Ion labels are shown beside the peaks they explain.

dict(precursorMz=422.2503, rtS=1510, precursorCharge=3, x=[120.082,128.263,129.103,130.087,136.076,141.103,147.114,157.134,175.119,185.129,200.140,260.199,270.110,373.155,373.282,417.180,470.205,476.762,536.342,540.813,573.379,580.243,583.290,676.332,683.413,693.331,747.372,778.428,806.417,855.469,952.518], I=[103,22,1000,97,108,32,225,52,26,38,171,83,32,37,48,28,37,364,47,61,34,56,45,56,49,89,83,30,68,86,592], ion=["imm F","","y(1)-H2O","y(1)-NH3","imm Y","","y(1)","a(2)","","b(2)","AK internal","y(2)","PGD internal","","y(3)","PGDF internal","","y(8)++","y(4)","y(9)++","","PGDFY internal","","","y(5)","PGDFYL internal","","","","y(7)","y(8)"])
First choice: IAKPGDFYLLK (confident)
PTMs: none | Monoisotopic mass: 1263.7227 Da | Error: +5.0 ppm | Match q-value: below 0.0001 | Stretches of unproven order: I1-A2, G5-D6

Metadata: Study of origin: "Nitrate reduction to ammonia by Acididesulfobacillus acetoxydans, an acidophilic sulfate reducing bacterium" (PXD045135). The sample originates from Acididesulfobacillus acetoxydans. Experimental condition: strain: DSM 29876; material: cells; medium: anoxic basal medium with glycerol and yeast extract; time: mid-exponential phase; treatment: nitrate as electron acceptor (20 mM nitrate). Digestion protease: trypsin. Data were collected with HCD fragmentation on Orbitrap Exploris 480.